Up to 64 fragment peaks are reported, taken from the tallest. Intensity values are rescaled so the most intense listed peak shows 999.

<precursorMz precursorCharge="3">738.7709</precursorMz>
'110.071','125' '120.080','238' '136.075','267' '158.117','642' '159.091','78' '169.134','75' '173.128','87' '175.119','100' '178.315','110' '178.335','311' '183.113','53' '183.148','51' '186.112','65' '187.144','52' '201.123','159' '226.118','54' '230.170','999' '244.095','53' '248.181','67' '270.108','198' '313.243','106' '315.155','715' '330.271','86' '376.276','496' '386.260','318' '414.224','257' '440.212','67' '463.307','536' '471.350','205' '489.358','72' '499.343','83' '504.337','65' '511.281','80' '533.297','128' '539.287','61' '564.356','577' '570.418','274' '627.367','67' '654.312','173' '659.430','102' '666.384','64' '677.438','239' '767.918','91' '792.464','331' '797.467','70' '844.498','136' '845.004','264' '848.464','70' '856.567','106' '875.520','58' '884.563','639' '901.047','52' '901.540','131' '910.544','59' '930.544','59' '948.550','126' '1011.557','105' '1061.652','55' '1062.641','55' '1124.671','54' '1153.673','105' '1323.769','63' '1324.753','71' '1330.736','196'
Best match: (tmt)-IEVIK(lac)PGDLGVDLTSK(tmt)
Estimated confidence: likely
Neutral mass: 2213.291 Da
Matched peaks:
'110.071','125'[unknown] '120.080','238'[unknown] '136.075','267'[unknown] '158.117','642'[unknown] '159.091','78'[unknown] '169.134','75'[unknown] '173.128','87'[unknown] '175.119','100'[unknown] '178.315','110'[unknown] '178.335','311'[unknown] '183.113','53'[unknown] '183.148','51'[unknown] '186.112','65'[unknown] '187.144','52'[unknown] '201.123','159'[unknown] '226.118','54'[unknown] '230.170','999'[whole tag] '244.095','53'[unknown] '248.181','67'[unknown] '270.108','198'[internal PGD] '313.243','106'[unknown] '315.155','715'[unknown] '330.271','86'[unknown] '376.276','496'[y1+] '386.260','318'[unknown] '414.224','257'[unknown] '440.212','67'[internal PGDLG] '463.307','536'[y2+] '471.350','205'[unknown] '489.358','72'[unknown] '499.343','83'[unknown] '504.337','65'[unknown] '511.281','80'[unknown] '533.297','128'[unknown] '539.287','61'[unknown] '564.356','577'[y3+] '570.418','274'[unknown] '627.367','67'[unknown] '654.312','173'[unknown] '659.430','102'[y4-H2O+] '666.384','64'[unknown] '677.438','239'[y4+] '767.918','91'[unknown] '792.464','331'[y5+] '797.467','70'[unknown] '844.498','136'[unknown] '845.004','264'[unknown] '848.464','70'[unknown] '856.567','106'[a5+] '875.520','58'[unknown] '884.563','639'[b5+] '901.047','52'[unknown] '901.540','131'[unknown] '910.544','59'[unknown] '930.544','59'[y7-H2O+] '948.550','126'[y7+] '1011.557','105'[unknown] '1061.652','55'[unknown] '1062.641','55'[unknown] '1124.671','54'[unknown] '1153.673','105'[b8+] '1323.769','63'[b10+] '1324.753','71'[unknown] '1330.736','196'[y11+]

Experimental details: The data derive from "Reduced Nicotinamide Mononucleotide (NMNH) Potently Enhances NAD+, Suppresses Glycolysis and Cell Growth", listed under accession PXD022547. Source organism: Homo sapiens. Conditions of this sample: material: cultured cells. Protease for the digest: trypsin. Tandem mass spectra were obtained on Orbitrap Fusion Lumos by means of HCD fragmentation.